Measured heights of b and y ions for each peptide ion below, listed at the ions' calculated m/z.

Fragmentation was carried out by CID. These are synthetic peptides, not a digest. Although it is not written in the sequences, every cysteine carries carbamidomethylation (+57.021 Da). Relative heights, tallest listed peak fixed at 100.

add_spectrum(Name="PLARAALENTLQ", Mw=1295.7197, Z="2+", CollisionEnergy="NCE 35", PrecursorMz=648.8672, peaks={
    211.144: (3, "b2+"),
    260.160: (11, "y2+"),
    282.181: (3, "b3+"),
    361.208: (5, "y3+"),
    411.745: (4, "b8++"),
    438.282: (9, "b4+"),
    468.767: (12, "b9++"),
    475.251: (13, "y4+"),
    508.280: (2, "y9++"),
    509.319: (7, "b5+"),
    519.291: (80, "b10++"),
    543.799: (3, "y10++"),
    575.833: (47, "b11++"),
    580.357: (25, "b6+"),
    600.341: (4, "y11++"),
    604.294: (17, "y5+"),
    693.441: (44, "b7+"),
    717.378: (12, "y6+"),
    788.415: (3, "y7+"),
    822.483: (52, "b8+"),
    859.452: (4, "y8+"),
    936.526: (26, "b9+"),
    1015.553: (2, "y9+"),
    1037.574: (37, "b10+"),
    1086.590: (8, "y10+"),
    1150.658: (100, "b11+"),
    1199.674: (2, "y11+")
})

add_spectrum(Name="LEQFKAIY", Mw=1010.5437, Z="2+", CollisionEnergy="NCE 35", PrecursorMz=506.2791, peaks={
    182.081: (40, "y1+"),
    243.134: (32, "b2+"),
    295.165: (5, "y2+"),
    359.200: (3, "b6++"),
    366.202: (2, "y3+"),
    371.193: (10, "b3+"),
    385.216: (13, "y6++"),
    415.742: (16, "b7++"),
    449.737: (4, "y7++"),
    494.297: (12, "y4+"),
    518.261: (5, "b4+"),
    641.366: (23, "y5+"),
    646.356: (5, "b5+"),
    717.393: (15, "b6+"),
    769.424: (62, "y6+"),
    830.477: (100, "b7+"),
    898.467: (2, "y7+")
})

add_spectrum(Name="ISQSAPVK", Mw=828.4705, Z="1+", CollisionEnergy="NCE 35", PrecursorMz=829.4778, peaks={
    246.181: (2, "y2+"),
    329.182: (1, "b3+"),
    343.234: (100, "y3+"),
    414.271: (13, "y4+"),
    487.251: (8, "b5+"),
    501.303: (18, "y5+"),
    584.304: (1, "b6+"),
    629.362: (7, "y6+"),
    683.372: (5, "b7+"),
    716.394: (12, "y7+")
})

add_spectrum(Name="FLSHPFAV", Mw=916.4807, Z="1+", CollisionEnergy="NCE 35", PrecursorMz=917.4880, peaks={
    336.192: (2, "y3+"),
    348.192: (6, "b3+"),
    433.245: (28, "y4+"),
    485.251: (66, "b4+"),
    570.303: (8, "y5+"),
    582.303: (5, "b5+"),
    657.336: (20, "y6+"),
    729.372: (26, "b6+"),
    770.420: (3, "y7+"),
    800.409: (100, "b7+")
})

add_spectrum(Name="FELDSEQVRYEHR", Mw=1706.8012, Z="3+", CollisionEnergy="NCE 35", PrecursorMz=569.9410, peaks={
    277.118: (14, "b2+"),
    312.178: (2, "y2+"),
    390.202: (2, "b3+"),
    494.260: (1, "y7++"),
    505.229: (2, "b4+"),
    552.770: (3, "b9++"),
    558.781: (3, "y8++"),
    602.297: (8, "y9++"),
    659.810: (22, "y10++"),
    698.823: (1, "b11++"),
    716.352: (100, "y11++"),
    780.874: (8, "y12++")
})

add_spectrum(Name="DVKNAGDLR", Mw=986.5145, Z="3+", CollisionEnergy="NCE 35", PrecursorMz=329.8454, peaks={
    175.119: (2, "y1+"),
    202.119: (2, "y3++"),
    215.103: (15, "b2+"),
    230.629: (4, "y4++"),
    264.642: (4, "b5++"),
    266.148: (3, "y5++"),
    288.203: (13, "y2+"),
    293.153: (8, "b6++"),
    350.667: (5, "b7++"),
    387.217: (100, "y7++"),
    403.230: (16, "y3+"),
    436.751: (2, "y8++"),
    457.241: (3, "b4+"),
    460.251: (7, "y4+"),
    528.278: (2, "b5+")
})

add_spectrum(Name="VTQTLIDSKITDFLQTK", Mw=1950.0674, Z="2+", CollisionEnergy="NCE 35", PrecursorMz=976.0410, peaks={
    329.182: (2, "b3+"),
    376.219: (8, "y3+"),
    430.230: (8, "b4+"),
    483.269: (2, "y8++"),
    489.303: (12, "y4+"),
    493.779: (2, "b9++"),
    543.314: (18, "b5+"),
    547.316: (2, "y9++"),
    550.322: (1, "b10++"),
    590.832: (5, "y10++"),
    600.845: (4, "b11++"),
    636.372: (100, "y5+"),
    648.346: (4, "y11++"),
    656.398: (15, "b6+"),
    658.359: (9, "b12++"),
    704.888: (6, "y12++"),
    731.893: (6, "b13++"),
    751.398: (25, "y6+"),
    761.430: (7, "y13++"),
    771.425: (16, "b7+"),
    788.435: (6, "b14++"),
    811.954: (27, "y14++"),
    852.446: (56, "y7+"),
    858.457: (15, "b8+"),
    875.983: (15, "y15++"),
    902.988: (8, "b16++"),
    926.507: (26, "y16++"),
    965.530: (49, "y8+"),
    986.552: (8, "b9+"),
    1093.625: (22, "y9+"),
    1099.636: (32, "b10+"),
    1180.657: (81, "y10+"),
    1200.683: (15, "b11+"),
    1295.684: (89, "y11+"),
    1315.710: (84, "b12+"),
    1408.768: (79, "y12+"),
    1462.779: (13, "b13+"),
    1521.852: (13, "y13+"),
    1575.863: (16, "b14+"),
    1622.900: (8, "y14+"),
    1703.921: (11, "b15+"),
    1804.969: (4, "b16+")
})

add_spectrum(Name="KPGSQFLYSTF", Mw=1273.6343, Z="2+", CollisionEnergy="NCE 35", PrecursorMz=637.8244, peaks={
    226.155: (2, "b2+"),
    249.637: (9, "b5++"),
    267.134: (22, "y2+"),
    354.166: (19, "y3+"),
    370.208: (5, "b4+"),
    461.245: (3, "b8++"),
    498.267: (7, "b5+"),
    504.761: (2, "b9++"),
    517.229: (29, "y4+"),
    555.285: (28, "b10++"),
    645.336: (8, "b6+"),
    758.420: (53, "b7+"),
    777.382: (3, "y6+"),
    905.440: (1, "y7+"),
    921.483: (100, "b8+"),
    1008.515: (38, "b9+"),
    1049.494: (1, "y9+"),
    1109.563: (22, "b10+")
})

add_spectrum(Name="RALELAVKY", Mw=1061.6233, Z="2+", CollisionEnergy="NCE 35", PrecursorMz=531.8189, peaks={
    182.081: (3, "y1+"),
    228.146: (5, "b2+"),
    292.182: (1, "b5++"),
    310.176: (22, "y2+"),
    327.700: (2, "b6++"),
    409.245: (4, "y3+"),
    441.282: (2, "b8++"),
    470.272: (7, "b4+"),
    480.282: (2, "y4+"),
    583.356: (7, "b5+"),
    593.366: (4, "y5+"),
    654.393: (32, "b6+"),
    753.462: (100, "b7+"),
    881.557: (11, "b8+")
})

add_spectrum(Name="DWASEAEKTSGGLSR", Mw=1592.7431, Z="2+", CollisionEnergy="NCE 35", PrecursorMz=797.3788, peaks={
    262.151: (1, "y2+"),
    302.114: (15, "b2+"),
    373.151: (7, "b3+"),
    375.235: (1, "y3+"),
    403.230: (1, "y8++"),
    432.257: (1, "y4+"),
    460.183: (4, "b4+"),
    489.278: (10, "y5+"),
    503.270: (6, "y10++"),
    553.243: (2, "b10++"),
    567.791: (5, "y11++"),
    576.310: (32, "y6+"),
    589.225: (2, "b5+"),
    611.307: (22, "y12++"),
    646.826: (38, "y13++"),
    660.262: (11, "b6+"),
    677.358: (57, "y7+"),
    710.323: (3, "b14++"),
    739.865: (100, "y14++"),
    789.305: (17, "b7+"),
    805.453: (32, "y8+"),
    917.400: (4, "b8+"),
    934.495: (28, "y9+"),
    1005.532: (43, "y10+"),
    1018.448: (10, "b9+"),
    1105.480: (3, "b10+"),
    1134.575: (12, "y11+"),
    1162.501: (3, "b11+"),
    1221.607: (24, "y12+"),
    1292.644: (11, "y13+"),
    1332.607: (1, "b13+"),
    1419.639: (2, "b14+")
})

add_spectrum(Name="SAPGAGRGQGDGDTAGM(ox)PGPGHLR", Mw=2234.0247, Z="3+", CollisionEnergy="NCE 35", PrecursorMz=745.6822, peaks={
    318.682: (3, "y6++"),
    367.209: (26, "y7++"),
    441.209: (3, "b6+"),
    469.237: (6, "y9++"),
    504.756: (6, "y10++"),
    555.280: (19, "y11++"),
    579.336: (13, "y5+"),
    597.310: (3, "b7+"),
    614.271: (6, "b14++"),
    636.358: (10, "y6+"),
    641.304: (39, "y13++"),
    649.790: (10, "b15++"),
    654.332: (3, "b8+"),
    678.300: (10, "b16++"),
    698.817: (6, "y14++"),
    727.328: (13, "y15++"),
    733.410: (100, "y7+"),
    782.390: (6, "b9+"),
    819.868: (3, "y17++"),
    828.855: (3, "b19++"),
    880.446: (6, "y8+"),
    926.429: (10, "y19++"),
    937.467: (19, "y9+"),
    954.439: (19, "b11+"),
    961.948: (3, "y20++"),
    974.422: (10, "b22++"),
    990.459: (13, "y21++"),
    1008.504: (6, "y10+"),
    1030.964: (10, "b23++"),
    1038.985: (39, "y22++"),
    1109.552: (3, "y11+"),
    1126.487: (10, "b13+"),
    1298.572: (3, "b15+"),
    1502.629: (3, "b17+")
})

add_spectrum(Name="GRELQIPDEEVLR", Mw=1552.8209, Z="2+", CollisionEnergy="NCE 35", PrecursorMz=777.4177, peaks={
    288.203: (1, "y2+"),
    343.172: (3, "b3+"),
    387.271: (14, "y3+"),
    456.257: (2, "b4+"),
    516.314: (18, "y4+"),
    584.315: (11, "b5+"),
    633.820: (2, "b11++"),
    645.357: (96, "y5+"),
    670.856: (4, "y11++"),
    697.399: (25, "b6+"),
    748.907: (5, "y12++"),
    760.384: (17, "y6+"),
    857.436: (61, "y7+"),
    909.479: (100, "b8+"),
    970.520: (15, "y8+"),
    1038.521: (15, "b9+"),
    1098.579: (6, "y9+"),
    1167.564: (19, "b10+"),
    1211.663: (9, "y10+"),
    1266.632: (9, "b11+"),
    1340.706: (7, "y11+"),
    1379.717: (13, "b12+")
})